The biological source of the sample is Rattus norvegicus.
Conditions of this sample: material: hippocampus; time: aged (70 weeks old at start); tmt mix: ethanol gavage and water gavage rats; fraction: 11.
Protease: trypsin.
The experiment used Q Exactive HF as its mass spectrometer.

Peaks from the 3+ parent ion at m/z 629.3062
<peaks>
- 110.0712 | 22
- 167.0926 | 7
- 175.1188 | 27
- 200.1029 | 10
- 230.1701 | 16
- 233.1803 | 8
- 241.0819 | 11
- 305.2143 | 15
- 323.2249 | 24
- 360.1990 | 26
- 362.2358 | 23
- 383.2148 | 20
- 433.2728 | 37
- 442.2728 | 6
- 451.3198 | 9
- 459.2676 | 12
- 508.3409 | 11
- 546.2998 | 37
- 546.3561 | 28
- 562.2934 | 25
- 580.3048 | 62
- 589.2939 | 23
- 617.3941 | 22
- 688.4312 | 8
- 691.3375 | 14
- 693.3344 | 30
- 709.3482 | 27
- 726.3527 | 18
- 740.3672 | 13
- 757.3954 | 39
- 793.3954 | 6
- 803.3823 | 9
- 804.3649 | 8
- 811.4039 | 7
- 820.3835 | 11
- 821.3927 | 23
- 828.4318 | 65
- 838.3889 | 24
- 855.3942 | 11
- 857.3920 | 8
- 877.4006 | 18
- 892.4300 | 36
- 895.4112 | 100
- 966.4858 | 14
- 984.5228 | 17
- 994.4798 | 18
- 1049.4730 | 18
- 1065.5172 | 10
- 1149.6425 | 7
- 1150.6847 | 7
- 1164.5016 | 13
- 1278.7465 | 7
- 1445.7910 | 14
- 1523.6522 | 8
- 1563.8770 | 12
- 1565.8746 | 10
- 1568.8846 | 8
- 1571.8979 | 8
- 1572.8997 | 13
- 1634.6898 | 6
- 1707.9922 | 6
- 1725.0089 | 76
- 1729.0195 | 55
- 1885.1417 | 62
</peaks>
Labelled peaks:
- y1, 175.1188
- y3, 360.1990
- y4, 459.2676
- y5, 546.2998
- y6, 693.3344
- y7, 821.3927
- y8, 892.4300
- b1, 362.2358
- b2, 580.3048
- b3, 709.3482
- b4, 838.3889
- b5, 895.4112
- b6, 994.4798
- b7, 1065.5172
- y7-CH4SO, 757.3954
- y7-H2O, 803.3823
- y7-NH3, 804.3649
- y8-CH4SO, 828.4318
- y10-CH4SO, 984.5228
- b2-H2O, 562.2934
- b3-H2O, 691.3375
- b4-H2O, 820.3835
- b5-H2O, 877.4006
- a6, 966.4858
- int. AQ, 200.1029
- intact tag, 305.2143
Assignment: (+304.21)-GW(+31.99)EEGVAQM(+15.99)SVGQR - good
Molecular formula: C72[13C]7H125N21[15N]2O28S | Calculated monoisotopic mass: 1884.8961 Da | Error: +0.4 ppm | Bonds covered: 12 of 13 | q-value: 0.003 | Protein's organism: Rattus norvegicus | Residues the ladder does not order: G12-Q13